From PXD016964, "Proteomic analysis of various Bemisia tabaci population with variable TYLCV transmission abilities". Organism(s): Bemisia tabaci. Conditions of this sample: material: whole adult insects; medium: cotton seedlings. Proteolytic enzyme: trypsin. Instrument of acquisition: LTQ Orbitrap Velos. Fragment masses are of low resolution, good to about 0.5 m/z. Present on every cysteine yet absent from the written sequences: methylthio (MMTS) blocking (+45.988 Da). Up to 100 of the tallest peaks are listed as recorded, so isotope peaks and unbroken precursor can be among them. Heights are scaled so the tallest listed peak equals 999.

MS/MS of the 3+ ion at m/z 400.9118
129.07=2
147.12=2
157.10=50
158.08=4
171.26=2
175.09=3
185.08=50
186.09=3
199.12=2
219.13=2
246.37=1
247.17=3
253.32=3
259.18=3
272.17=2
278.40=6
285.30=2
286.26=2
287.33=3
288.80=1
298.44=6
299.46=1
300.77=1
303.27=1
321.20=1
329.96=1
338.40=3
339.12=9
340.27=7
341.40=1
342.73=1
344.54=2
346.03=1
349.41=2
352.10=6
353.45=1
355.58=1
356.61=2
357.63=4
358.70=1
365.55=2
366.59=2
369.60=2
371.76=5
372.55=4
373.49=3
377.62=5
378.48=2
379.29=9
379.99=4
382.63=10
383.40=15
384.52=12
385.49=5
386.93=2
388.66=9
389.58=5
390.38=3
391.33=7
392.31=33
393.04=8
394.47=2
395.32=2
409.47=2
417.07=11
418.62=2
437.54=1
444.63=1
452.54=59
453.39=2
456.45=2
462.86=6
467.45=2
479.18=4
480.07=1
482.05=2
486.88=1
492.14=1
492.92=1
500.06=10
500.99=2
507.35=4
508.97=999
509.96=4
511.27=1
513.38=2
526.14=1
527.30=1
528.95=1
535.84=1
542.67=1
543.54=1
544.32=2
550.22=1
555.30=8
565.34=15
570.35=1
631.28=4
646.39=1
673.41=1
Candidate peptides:
1. AILASVEEIKK [90%]
PTMs: none; Elemental formula: C54H97N13O17; Explained intensity: 77%; Backbone bonds with an ion: 2 of 10; Source protein: Chaperonin GroEL (A0A7S5LJV6); Protein's organism: Bemisia tabaci; Stretches of unproven order: A1-I2, A4-K11
Fragment annotation: y8++ 452.54; y9++ 508.97; b2+ 185.08; a2+ 157.10